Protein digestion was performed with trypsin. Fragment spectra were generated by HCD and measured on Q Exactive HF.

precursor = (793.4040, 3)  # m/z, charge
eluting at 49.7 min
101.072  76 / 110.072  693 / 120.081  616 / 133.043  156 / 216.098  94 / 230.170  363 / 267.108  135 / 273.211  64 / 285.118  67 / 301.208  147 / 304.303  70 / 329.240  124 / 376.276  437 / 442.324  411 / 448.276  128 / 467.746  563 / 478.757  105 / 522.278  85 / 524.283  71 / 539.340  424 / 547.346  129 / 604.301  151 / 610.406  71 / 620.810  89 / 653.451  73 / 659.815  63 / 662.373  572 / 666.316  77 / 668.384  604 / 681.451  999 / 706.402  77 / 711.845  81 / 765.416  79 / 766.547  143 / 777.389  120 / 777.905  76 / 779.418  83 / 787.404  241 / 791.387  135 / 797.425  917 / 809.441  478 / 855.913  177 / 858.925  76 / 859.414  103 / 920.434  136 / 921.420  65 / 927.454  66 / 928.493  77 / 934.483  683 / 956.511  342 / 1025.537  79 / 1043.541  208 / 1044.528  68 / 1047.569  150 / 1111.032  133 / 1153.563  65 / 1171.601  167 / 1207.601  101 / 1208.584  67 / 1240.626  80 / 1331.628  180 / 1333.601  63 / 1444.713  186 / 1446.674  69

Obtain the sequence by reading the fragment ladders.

Precursor neutral mass is 2377.190 Da (m/z 793.4040, charge state 3+).

y ladder, read from the C-terminal end, beginning with water plus a proton (19.018):
y1 376.276: +357.258 = K(+229.16)
y2 539.340: +163.064 = Y
y3 668.384: +129.044 = E
y4 797.425: +129.041 = E
y5 934.483: +137.058 = H
y6 1047.569: +113.086 = L/I
y7 1207.601: +160.032 = C(+57.02)
Interval from the last y ion to the full peptide (MH+): 1170.60 = unidentified residues

Series: b; read from: N-terminus; start: a proton (1.007):
b1 301.208: +300.201 = A with the terminal +229.16
b2 448.276: +147.068 = F
b3 547.346: +99.070 = V
b4 662.373: +115.027 = D
b5 809.441: +147.068 = F
b6 956.511: +147.070 = F
b7 1043.541: +87.030 = S
b8 1171.601: +128.060 = Q
b9 1331.628: +160.027 = C(+57.02)
b10 1444.713: +113.085 = L/I

Answer: the peptide is (tmt)-AFVDFFSQC(cam)LHEEYK(tmt), with calculated mass 2377.182 Da. The masses do not tell L from I, so that choice is not read from the ladders.

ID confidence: 0.99
Identified fragments: 376.276 y1+, 539.340 y2+, 668.384 y3+, 797.425 y4+, 934.483 y5+, 467.746 y5++, 1047.569 y6+, 524.283 y6++, 1207.601 y7+, 604.301 y7++, 711.845 y9++, 858.925 y11++, 301.208 b1+, 448.276 b2+, 547.346 b3+, 662.373 b4+, 809.441 b5+, 956.511 b6+, 1043.541 b7+, 1171.601 b8+, 1331.628 b9+, 1444.713 b10+, 791.387 b11++, 855.913 b12++, 920.434 b13++, 779.418 y4-H2O+, 659.815 y8-NH3++, 1025.537 b7-H2O+, 273.211 a1+, 787.404 p-H2O+++, 216.098 SQ internal, 267.108 HE internal, 101.072 immonium Q, 110.072 immonium H, 120.081 immonium F, 133.043 immonium C(cam), 230.170 tag ion